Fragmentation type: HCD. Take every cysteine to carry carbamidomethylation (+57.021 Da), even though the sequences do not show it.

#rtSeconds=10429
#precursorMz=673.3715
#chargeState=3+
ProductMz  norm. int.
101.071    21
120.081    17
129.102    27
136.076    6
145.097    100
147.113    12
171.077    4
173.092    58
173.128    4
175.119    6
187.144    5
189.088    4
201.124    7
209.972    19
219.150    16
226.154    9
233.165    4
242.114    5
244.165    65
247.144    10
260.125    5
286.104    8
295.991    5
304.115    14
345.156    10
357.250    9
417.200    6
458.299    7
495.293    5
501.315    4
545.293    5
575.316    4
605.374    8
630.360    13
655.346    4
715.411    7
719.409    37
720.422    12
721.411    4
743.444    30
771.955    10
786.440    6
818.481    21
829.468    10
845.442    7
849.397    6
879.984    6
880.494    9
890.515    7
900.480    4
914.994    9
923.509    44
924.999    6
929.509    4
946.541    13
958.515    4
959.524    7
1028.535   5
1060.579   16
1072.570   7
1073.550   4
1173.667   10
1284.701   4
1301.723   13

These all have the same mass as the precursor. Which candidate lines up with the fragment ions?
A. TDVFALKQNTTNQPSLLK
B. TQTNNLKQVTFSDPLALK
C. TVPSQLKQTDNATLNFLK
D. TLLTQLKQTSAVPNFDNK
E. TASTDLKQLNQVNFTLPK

Option: E; peptide: TASTDLKQLNQVNFTLPK. Matches (b and y ions) = 2 for A, 3 for B, 2 for C, 1 for D and 21 for E.

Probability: 99%
Annotation:
- 101.071: immonium Q
- 120.081: immonium F
- 129.102: y1-18
- 145.097: a2
- 147.113: y1
- 171.077: int(ST-18)
- 173.092: b2
- 189.088: int(ST)
- 226.154: y2-18
- 242.114: b3-18
- 244.165: y2
- 260.125: b3
- 286.104: int(STD-18)
- 304.115: int(STD)
- 357.250: y3
- 417.200: int(STDL)
- 458.299: y4
- 605.374: y5
- 715.411: y12^2+
- 719.409: y6
- 771.955: y13^2+
- 818.481: y7
- 829.468: y14^2+
- 845.442: b8
- 879.984: y15^2+
- 880.494: y15^2+ iso1
- 914.994: y16-17^2+
- 923.509: y16^2+
- 929.509: y8-17
- 946.541: y8
- 958.515: b9
- 1060.579: y9
- 1072.570: b10
- 1173.667: y10
- 1284.701: y11-17
- 1301.723: y11